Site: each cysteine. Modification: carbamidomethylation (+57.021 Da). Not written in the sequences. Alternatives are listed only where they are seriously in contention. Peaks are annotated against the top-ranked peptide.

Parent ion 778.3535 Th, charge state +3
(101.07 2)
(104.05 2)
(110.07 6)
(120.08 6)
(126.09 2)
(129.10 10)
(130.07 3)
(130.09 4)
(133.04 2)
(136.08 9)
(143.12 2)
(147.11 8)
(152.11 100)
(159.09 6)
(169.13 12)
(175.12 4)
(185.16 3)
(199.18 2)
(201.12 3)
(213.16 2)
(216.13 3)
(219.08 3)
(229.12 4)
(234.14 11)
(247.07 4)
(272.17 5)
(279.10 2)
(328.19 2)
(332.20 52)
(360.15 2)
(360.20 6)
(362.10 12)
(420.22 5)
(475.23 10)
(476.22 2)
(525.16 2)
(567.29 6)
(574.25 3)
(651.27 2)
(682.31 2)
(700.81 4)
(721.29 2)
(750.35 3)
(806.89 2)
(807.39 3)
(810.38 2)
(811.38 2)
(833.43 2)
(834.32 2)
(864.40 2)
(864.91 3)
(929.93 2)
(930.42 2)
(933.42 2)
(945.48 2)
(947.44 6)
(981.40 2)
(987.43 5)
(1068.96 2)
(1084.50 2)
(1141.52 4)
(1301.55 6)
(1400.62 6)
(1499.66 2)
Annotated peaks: 147.11: y1 +K, 234.14: y2 +S, 420.22: y3 +W, 567.29: y4 +F, 682.31: y5 +D, 810.38: y6 +Q, 947.44: y7 +H, 1084.50: y8 +H, 1141.52: y9 +G, 1301.55: y10 +C, 651.27: y10^2, 1400.62: y11 +V, 700.81: y11^2, 750.35: y12^2 +V, 806.89: y13^2 +L, 864.40: y14^2 +D, 929.93: y15^2 +M, 987.43: y16^2 +D, 1068.96: y17^2 +Y, 360.20: b2 +K[+68.0262]Y, 721.29: b5 +DMD, 129.10: y1-H2O, 130.09: y1-NH3, 216.13: y2-H2O, 930.42: y7-NH3, 169.13: a1, 332.20: a2, 185.16: int. LV-CO, 201.12: int. DL-CO, 213.16: int. LV, 219.08: int. DM-CO, 229.12: int. DL, 247.07: int. DM, 279.10: int. YD, 328.19: int. DLV, 362.10: int. DMD, 525.16: int. YDMD, 101.07: Imm-Q, 104.05: Imm-M, 110.07: Imm-H, 120.08: Imm-F, 133.04: Imm-C(cam), 136.08: Imm-Y, 159.09: Imm-W, 807.39: y13^2 13C, 811.38: y6 13C, 864.91: y14^2 13C
Peptide matches:
1) K[+68.0262]YDMDLVVCGHHQDFWSK	0.99
Mods: crotonylation on K1
Elemental formula: C105H149N27O30S2
Precursor error: -0.8 ppm
Backbone bonds with an ion: 17 of 17
Taxon: Escherichia coli
Observed mass: 2332.039 Da

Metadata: Species sampled: Escherichia coli. Sample details: material: whole-cell protein; genotype: wild type; extract: crotonyl-lysine peptide enrichment. The proteins underwent trypsin digestion. Spectra were acquired by HCD fragmentation; the instrument was Q Exactive.